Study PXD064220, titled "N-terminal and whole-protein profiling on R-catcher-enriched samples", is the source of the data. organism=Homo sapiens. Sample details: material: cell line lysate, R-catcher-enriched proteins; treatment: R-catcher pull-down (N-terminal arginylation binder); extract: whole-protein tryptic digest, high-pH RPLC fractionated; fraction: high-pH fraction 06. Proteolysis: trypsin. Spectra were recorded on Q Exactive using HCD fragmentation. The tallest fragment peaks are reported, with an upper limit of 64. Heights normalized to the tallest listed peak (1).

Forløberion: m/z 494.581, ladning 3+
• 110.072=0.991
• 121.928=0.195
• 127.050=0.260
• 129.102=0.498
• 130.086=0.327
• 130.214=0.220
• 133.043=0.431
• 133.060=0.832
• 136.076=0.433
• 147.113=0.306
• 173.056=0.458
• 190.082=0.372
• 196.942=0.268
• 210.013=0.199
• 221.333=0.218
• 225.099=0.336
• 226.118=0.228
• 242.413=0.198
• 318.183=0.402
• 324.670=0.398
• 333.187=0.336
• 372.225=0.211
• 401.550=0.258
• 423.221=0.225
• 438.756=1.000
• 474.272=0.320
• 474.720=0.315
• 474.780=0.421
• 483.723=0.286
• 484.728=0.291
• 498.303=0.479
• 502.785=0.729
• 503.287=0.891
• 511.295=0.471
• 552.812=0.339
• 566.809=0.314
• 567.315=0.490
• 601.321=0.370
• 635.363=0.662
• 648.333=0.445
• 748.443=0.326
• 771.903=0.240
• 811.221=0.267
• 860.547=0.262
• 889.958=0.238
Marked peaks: 133.060 -> y1, 190.082 -> y2, 498.303 -> b4, 635.363 -> b5, 318.183 -> b5++, 748.443 -> b6, 438.756 -> b7++, 474.272 -> b8++, 502.785 -> b9++, 566.809 -> b10++, 173.056 -> y2-NH3, 110.072 -> imm. H, 133.043 -> imm. C(cam), 503.287 -> b9++ isotope
Candidate: REIVHIQAGQC[Carbamidomethyl]GN [uncertain]; REIVHLQAGQC[Carbamidomethyl]GN [uncertain]
Leucine and isoleucine cannot be told apart here.